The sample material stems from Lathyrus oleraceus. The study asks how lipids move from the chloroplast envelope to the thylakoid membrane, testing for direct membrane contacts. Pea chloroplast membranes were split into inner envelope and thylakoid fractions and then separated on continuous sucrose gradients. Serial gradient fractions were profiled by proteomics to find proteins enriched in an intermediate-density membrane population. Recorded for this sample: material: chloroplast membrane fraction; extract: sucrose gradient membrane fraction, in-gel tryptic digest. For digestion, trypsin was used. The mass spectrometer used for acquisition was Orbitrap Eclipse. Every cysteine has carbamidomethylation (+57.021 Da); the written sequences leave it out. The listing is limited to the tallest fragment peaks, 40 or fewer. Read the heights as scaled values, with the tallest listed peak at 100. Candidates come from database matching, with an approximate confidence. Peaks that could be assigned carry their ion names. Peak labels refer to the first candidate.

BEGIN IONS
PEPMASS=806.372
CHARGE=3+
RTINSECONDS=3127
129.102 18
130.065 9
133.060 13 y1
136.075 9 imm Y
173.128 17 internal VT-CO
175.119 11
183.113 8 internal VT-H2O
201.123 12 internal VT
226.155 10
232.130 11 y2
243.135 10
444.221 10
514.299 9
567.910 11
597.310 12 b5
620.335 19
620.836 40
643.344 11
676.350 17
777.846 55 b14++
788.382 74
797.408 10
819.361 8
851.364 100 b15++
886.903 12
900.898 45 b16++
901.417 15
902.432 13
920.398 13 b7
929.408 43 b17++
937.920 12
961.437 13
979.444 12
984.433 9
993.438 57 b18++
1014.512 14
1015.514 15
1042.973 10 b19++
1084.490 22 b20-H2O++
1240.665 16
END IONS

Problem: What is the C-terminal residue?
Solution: Asparagine, symbol N.

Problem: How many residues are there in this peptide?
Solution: The peptide is 22 residues long.

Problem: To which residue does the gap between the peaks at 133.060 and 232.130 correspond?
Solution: The residue matching the gap of 99.070 is valine (V), residue mass 99.068.

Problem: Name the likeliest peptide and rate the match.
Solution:
1. GTYKFYCSPHQGAGM(ox)VGQVTVN | 99%

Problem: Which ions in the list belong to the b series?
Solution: b5, b7, b14, b15, b16, b17, b18 and b19.

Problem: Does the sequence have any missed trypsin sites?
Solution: No cut occurred after K4, so the count is 1.

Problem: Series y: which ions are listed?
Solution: y1 and y2.

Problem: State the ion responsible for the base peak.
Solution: m/z 851.364: b15++, the first 15 residues (GTYKFYCSPHQGAGM), charge 2+.